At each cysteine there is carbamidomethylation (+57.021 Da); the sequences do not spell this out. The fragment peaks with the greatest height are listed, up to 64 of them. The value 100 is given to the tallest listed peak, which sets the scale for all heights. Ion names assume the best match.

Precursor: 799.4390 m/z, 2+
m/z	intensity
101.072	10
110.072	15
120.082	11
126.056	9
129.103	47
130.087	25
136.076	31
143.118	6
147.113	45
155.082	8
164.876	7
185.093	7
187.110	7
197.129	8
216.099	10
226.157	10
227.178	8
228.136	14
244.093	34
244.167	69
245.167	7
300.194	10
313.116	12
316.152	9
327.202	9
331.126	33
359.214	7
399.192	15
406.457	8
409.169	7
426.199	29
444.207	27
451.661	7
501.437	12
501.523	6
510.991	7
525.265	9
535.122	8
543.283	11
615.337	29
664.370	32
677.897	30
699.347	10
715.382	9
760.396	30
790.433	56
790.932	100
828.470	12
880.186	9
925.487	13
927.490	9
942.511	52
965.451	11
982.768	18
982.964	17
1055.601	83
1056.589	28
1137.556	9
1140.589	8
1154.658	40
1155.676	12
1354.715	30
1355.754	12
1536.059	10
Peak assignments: y1 +K = 147.113, y2 +P = 244.167, y6 = 715.382, y7 +L = 828.470, y8 +N = 942.511, y9 +I = 1055.601, y10 +V = 1154.658, y12^2+ +SL = 677.897, b2 +QD = 244.093, b3 +S = 331.126, b4 +L = 444.207, b5 +V = 543.283, b12 = 1354.715, y1-H2O = 129.103, y1-NH3 = 130.087, y2-H2O = 226.157, y8-NH3 = 925.487, b3-H2O = 313.116, b4-H2O = 426.199, b5-H2O = 525.265, a1 = 101.072, a2 = 216.099, parent-H2O^2+ = 790.433, parent-NH3^2+ = 790.932, IN internal = 228.136, SLV internal = 300.194, DSL internal = 316.152, VIN internal = 327.202
ID: QDSLVINLNRSNPK (confident)
Monoisotopic mass: 1596.8584 Da
Mass error: +3.2 ppm
Protein match: FACT complex subunit SPT16 (SUPT16H, Q9Y5B9)
Organism: Homo sapiens
Measured neutral mass: 1596.863 Da

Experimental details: Derived from Homo sapiens. Sample conditions: method: Q Exactive, LC-MS/MS. The digest was prepared with trypsin. Fragmentation type: HCD.